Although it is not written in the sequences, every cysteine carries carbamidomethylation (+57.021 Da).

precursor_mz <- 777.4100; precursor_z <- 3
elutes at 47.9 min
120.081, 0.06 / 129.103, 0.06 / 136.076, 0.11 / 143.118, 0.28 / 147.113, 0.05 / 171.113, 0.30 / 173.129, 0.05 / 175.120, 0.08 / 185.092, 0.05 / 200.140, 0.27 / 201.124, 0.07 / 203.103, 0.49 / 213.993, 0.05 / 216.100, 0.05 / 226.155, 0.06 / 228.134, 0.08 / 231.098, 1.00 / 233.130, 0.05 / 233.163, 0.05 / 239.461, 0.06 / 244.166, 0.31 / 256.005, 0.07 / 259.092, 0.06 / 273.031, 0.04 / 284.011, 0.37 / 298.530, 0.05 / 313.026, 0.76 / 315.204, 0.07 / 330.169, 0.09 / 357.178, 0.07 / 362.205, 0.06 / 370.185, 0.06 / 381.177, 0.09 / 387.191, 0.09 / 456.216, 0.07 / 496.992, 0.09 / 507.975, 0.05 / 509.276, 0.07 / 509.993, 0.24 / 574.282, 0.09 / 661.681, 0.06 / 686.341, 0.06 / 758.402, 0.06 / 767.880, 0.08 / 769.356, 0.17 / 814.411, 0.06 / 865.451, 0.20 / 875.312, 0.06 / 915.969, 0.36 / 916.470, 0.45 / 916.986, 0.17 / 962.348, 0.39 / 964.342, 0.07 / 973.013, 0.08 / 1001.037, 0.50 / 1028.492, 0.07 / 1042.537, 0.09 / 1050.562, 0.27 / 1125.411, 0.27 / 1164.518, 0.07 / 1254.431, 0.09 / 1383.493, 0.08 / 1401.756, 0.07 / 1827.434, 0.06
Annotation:
- 129.103: y1-18
- 147.113: y1
- 203.103: a2
- 226.155: y2-18
- 231.098: b2
- 244.166: y2
- 315.204: y3
- 330.169: b3
- 387.191: b4
- 758.402: y7
- 865.451: y16(2+)
- 915.969: y17(2+)
- 916.470: y17(2+) 13C
- 1001.037: y19(2+)
- 1042.537: b10
- 1050.562: y20(2+)
- 1401.756: y13
Proposed peptide: TEVGITNVDLSTVDKDQSIAPK (firm)
Calculated mass: 2329.2013 Da | Bonds covered: 11 of 21 | Measured neutral mass: 2329.208 Da | Order taken from the database: T1-E2, N7-D9, S11-K15, D16-I19

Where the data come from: The sample analysed here came from Homo sapiens. Peptide fragmentation: HCD.